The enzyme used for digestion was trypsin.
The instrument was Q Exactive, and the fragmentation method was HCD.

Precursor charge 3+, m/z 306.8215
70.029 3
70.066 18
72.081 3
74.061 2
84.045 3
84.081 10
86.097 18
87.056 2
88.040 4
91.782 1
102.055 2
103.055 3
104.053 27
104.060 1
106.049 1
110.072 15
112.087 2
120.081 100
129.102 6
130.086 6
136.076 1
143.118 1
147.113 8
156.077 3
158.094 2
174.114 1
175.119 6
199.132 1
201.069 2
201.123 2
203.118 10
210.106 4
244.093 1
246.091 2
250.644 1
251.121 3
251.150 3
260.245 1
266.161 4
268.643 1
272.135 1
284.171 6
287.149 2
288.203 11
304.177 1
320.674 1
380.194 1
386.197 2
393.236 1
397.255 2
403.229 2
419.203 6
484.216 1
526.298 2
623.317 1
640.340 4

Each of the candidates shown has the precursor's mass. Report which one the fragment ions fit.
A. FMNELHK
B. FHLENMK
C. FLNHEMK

The answer is FMNELHK, option A. Counting the matched b and y ions gives 9 for A, 3 for B and 3 for C.

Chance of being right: 99%
Fragment ions:
147.11 → y1
74.06 → y1++
284.17 → y2
397.26 → y3
199.13 → y3++
526.30 → y4
640.34 → y5
320.67 → y5++
386.20 → y6++
129.10 → y1-H2O
130.09 → y1-NH3
266.16 → y2-H2O
623.32 → y5-NH3
251.12 → a2
244.09 → int. NE
246.09 → int. MN
251.15 → int. LH
380.19 → int. ELH
84.05 → imm. E-H2O
84.08 → imm. K-NH3
86.10 → imm. L/I
87.06 → imm. N
102.06 → imm. E
104.05 → imm. M
110.07 → imm. H
120.08 → imm. F